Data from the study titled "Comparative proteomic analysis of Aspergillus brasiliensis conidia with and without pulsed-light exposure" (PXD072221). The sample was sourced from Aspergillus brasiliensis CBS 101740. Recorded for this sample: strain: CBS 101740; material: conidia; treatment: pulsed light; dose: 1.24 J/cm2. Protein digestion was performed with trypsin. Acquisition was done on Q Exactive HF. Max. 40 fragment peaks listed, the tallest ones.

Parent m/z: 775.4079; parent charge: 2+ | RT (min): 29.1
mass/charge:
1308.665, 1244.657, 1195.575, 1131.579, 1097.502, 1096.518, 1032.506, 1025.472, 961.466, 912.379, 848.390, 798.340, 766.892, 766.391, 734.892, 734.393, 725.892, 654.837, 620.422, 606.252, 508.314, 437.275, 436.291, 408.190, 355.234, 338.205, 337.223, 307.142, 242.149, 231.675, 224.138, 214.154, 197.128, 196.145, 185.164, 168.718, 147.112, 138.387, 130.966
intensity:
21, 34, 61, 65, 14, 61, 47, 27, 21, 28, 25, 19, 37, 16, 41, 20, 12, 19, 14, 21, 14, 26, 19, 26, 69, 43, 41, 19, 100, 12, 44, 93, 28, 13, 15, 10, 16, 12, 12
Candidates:
1) QLIVALNKM(ox)DTC(cam)K, secure, 99%
PTMs: oxidation on M9 and carbamidomethylation on C12; Matched intensity: 83%; Bond coverage: 9 of 12; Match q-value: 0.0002; Protein: Elongation factor 1-alpha (ASPBRDRAFT_180763, A0A1L9UG37); Residues: 148-160; Residues whose order the peaks leave open: Q1-L2, K8-D10
Matched peaks: y1+ at 147.112, a2+ at 214.154, b2-H2O+ at 224.138, b2+ at 242.149, y2+ at 307.142, b3-H2O+ at 337.223, b3-NH3+ at 338.205, b3+ at 355.234, y3+ at 408.190, b4-H2O+ at 436.291, b4-NH3+ at 437.275, b5-NH3+ at 508.314, y5-CH4SO+ at 606.252, b6-H2O+ at 620.422, y11++ at 654.837, prec-H2O++ at 766.391, prec-NH3++ at 766.892, y6+ at 798.340, y7-CH4SO+ at 848.390, y7+ at 912.379, y8+ at 1025.472, y9-CH4SO+ at 1032.506, y9+ at 1096.518, y10-CH4SO+ at 1131.579, y10+ at 1195.575, y11-CH4SO+ at 1244.657, y11+ at 1308.665